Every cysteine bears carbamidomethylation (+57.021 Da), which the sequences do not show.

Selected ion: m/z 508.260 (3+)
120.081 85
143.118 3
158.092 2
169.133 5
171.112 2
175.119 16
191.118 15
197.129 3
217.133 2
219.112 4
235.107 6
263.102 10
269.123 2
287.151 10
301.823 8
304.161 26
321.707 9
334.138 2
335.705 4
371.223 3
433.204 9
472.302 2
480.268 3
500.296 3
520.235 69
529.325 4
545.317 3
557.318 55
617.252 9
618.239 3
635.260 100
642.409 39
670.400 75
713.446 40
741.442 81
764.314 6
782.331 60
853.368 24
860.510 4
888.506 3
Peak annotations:
  120.081 imm. F
  143.118 int GL-CO
  158.092 y1-NH3
  169.133 int PV-CO
  171.112 int GL
  175.119 y1
  191.118 int AF-CO
  197.129 int PV
  219.112 int AF
  235.107 int FD-CO
  263.102 int FD
  287.151 b2-NH3
  304.161 y2
  334.138 int AFD
  335.705 b6^2
  371.223 b7^2
  433.204 y3
  472.302 a4
  500.296 b4
  520.235 y4
  529.325 a5
  557.318 b5
  617.252 y5-H2O
  618.239 y5-NH3
  635.260 y5
  642.409 a6
  670.400 b6
  713.446 a7
  741.442 b7
  764.314 y6-H2O
  782.331 y6
  853.368 y7
  860.510 a8
  888.506 b8
Candidate peptides: {"FRPVGLAFDSEER": "very strong"}
Modified residues: none; Calculated mass: 1521.7576 Da; Share of listed intensity explained: 96%; Bond coverage: 9 of 12; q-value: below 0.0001; Organism: Sordaria macrospora; Observed mass: 1521.758 Da; Termini: one end was not made by the enzyme; Residues the ladder does not order: F1-V4

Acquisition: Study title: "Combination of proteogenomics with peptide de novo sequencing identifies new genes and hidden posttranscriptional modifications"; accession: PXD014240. Sample: Sordaria macrospora. Sample details: strain: R19027 (wild type); genotype: wild type; genome: PRJNA391581; material: mycelium; time: 7 days; medium: BMM liquid medium; method: trypsin digestion, pH 8. The protease used was trypsin.